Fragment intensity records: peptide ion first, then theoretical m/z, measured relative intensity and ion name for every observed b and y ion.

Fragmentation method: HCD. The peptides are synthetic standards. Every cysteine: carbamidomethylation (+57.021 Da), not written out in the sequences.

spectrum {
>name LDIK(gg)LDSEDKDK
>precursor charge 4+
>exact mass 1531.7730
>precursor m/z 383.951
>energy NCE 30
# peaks
(147.1128 37) [y1]
(195.6210 5) [y3^2]
(229.1183 86) [b2]
(253.1345 28) [y4^2]
(262.1397 41) [y2]
(292.6738 4) [b4^2]
(342.2024 6) [b3]
(361.1718 66) [y6^2]
(390.2347 37) [y3]
(418.6852 50) [y7^2]
(435.5612 8) [y10^3]
(475.2273 47) [y8^2]
(505.2617 63) [y4]
(584.3402 9) [b4]
(596.2962 39) [y9^2]
(634.3043 30) [y5]
(721.3363 80) [y6]
(836.3632 100) [y7]
(949.4473 45) [y8]
}

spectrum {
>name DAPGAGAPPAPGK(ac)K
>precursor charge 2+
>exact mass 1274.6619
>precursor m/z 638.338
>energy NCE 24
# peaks
(341.1456 2) [b4]
(412.1827 6) [b5]
(469.2041 2) [b6]
(471.2926 8) [y4]
(540.2413 14) [b7]
(545.3062 100) [y12^2]
(580.8248 1) [y13^2]
(639.3824 2) [y6]
(736.4352 44) [y7]
(805.3839 3) [b10]
(807.4723 4) [y8]
(864.4938 13) [y9]
(935.5309 2) [y10]
(992.5524 3) [y11]
(1089.6051 1) [y12]
}

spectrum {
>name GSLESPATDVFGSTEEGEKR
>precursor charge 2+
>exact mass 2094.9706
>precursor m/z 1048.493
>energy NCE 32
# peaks
(175.1190 30) [y1]
(258.1448 16) [b3]
(303.2139 31) [y2]
(387.1874 14) [b4]
(474.2195 12) [b5]
(489.2780 24) [y4]
(571.2722 9) [b6]
(618.3206 20) [y5]
(642.3093 6) [b7]
(727.8416 8) [y13^2]
(743.3570 7) [b8]
(747.3632 12) [y6]
(763.3601 5) [y14^2]
(811.8865 81) [y15^2]
(848.4108 16) [y7]
(855.4025 30) [y16^2]
(858.3840 5) [b9]
(919.9238 7) [y17^2]
(935.4429 22) [y8]
(957.4524 6) [b10]
(976.4658 5) [y18^2]
(992.4644 96) [y9]
(1139.5327 100) [y10]
(1238.6012 52) [y11]
(1353.6281 36) [y12]
(1454.6758 34) [y13]
(1525.7129 14) [y14]
(1622.7656 74) [y15]
(1709.7977 24) [y16]
}

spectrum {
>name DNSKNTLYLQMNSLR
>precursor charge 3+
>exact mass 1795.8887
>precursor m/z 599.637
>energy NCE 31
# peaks
(175.1190 16) [y1]
(230.0771 6) [b2]
(288.2030 7) [y2]
(310.6629 2) [y5^2]
(317.1092 1) [b3]
(330.6510 5) [b6^2]
(374.6922 4) [y6^2]
(375.2350 11) [y3]
(387.1931 4) [b7^2]
(431.2342 6) [y7^2]
(445.2041 1) [b4]
(468.7247 4) [b8^2]
(489.2780 48) [y4]
(525.2667 2) [b9^2]
(559.2471 5) [b5]
(620.3185 100) [y5]
(660.2947 33) [b6]
(748.3770 97) [y6]
(773.3788 38) [b7]
(784.4167 2) [y13^2]
(861.4611 42) [y7]
(936.4421 26) [b8]
(1024.5244 26) [y8]
(1049.5262 5) [b9]
}

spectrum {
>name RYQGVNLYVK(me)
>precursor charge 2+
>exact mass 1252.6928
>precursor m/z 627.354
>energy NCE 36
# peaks
(161.1284 77) [y1]
(260.1969 51) [y2]
(302.6637 11) [b5^2]
(320.1717 3) [b2]
(359.6852 14) [b6^2]
(416.2272 23) [b7^2]
(423.2602 22) [y3]
(448.2303 5) [b3]
(505.2518 12) [b4]
(536.3442 6) [y4]
(604.3202 19) [b5]
(650.3872 5) [y5]
(718.3631 100) [b6]
(749.4556 1) [y6]
(806.4771 7) [y7]
(831.4471 95) [b7]
(934.5356 7) [y8]
(994.5105 69) [b8]
(1093.5789 22) [b9]
(1097.5990 10) [y9]
}

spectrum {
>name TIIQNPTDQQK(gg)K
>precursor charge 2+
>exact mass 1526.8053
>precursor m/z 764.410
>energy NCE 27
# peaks
(147.1128 9) [y1]
(215.1390 41) [b2]
(328.2231 11) [b3]
(389.2507 7) [y2]
(456.2816 12) [b4]
(536.7727 10) [y8^2]
(570.3246 13) [b5]
(600.8020 11) [y9^2]
(645.3679 7) [y4]
(657.3441 27) [y10^2]
(958.4952 100) [y7]
(1072.5382 57) [y8]
(1200.5967 11) [y9]
(1313.6808 12) [y10]
}

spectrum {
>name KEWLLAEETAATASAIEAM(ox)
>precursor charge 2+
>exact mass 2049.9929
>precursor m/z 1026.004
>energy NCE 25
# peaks
(166.0532 47) [y1]
(237.0903 100) [y2]
(258.1448 2) [b2]
(366.1329 55) [y3]
(444.2242 9) [b3]
(479.2170 41) [y4]
(550.2542 15) [y5]
(557.3082 14) [b4]
(586.3033 5) [b10^2]
(621.8219 5) [b11^2]
(637.2861 23) [y6]
(670.3923 30) [b5]
(672.3457 12) [b12^2]
(707.8643 9) [b13^2]
(708.3232 23) [y7]
(741.4294 23) [b6]
(751.3803 17) [b14^2]
(786.8989 23) [b15^2]
(809.3710 24) [y8]
(843.4409 18) [b16^2]
(870.4720 21) [b7]
(880.4081 20) [y9]
(907.9622 27) [b17^2]
(943.4807 23) [b18^2]
(951.4452 8) [y10]
(999.5146 21) [b8]
(1052.4928 8) [y11]
(1100.5623 17) [b9]
(1171.5994 24) [b10]
(1181.5354 5) [y12]
(1242.6365 27) [b11]
(1310.5780 3) [y13]
(1343.6842 14) [b12]
(1381.6151 3) [y14]
(1414.7213 12) [b13]
(1501.7533 3) [b14]
(1572.7904 6) [b15]
(1685.8745 3) [b16]
}

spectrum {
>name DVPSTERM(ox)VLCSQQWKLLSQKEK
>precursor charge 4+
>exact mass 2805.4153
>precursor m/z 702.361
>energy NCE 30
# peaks
(147.1128 7) [y1]
(215.1026 17) [b2]
(276.1554 4) [y2]
(404.2504 3) [y3]
(487.3057 1) [y8^2]
(580.3453 3) [y9^2]
(619.3409 6) [y5]
(732.4250 7) [y6]
(751.9199 6) [y12^2]
(769.7365 1) [y18^3]
(803.4190 12) [y19^3]
(831.9352 8) [y13^2]
(832.4297 33) [y20^3]
(844.4297 11) [b21^3]
(845.5091 7) [y7]
(864.7806 100) [y21^3]
(888.4773 4) [y14^2]
(973.6041 3) [y8]
(1159.6833 3) [y9]
}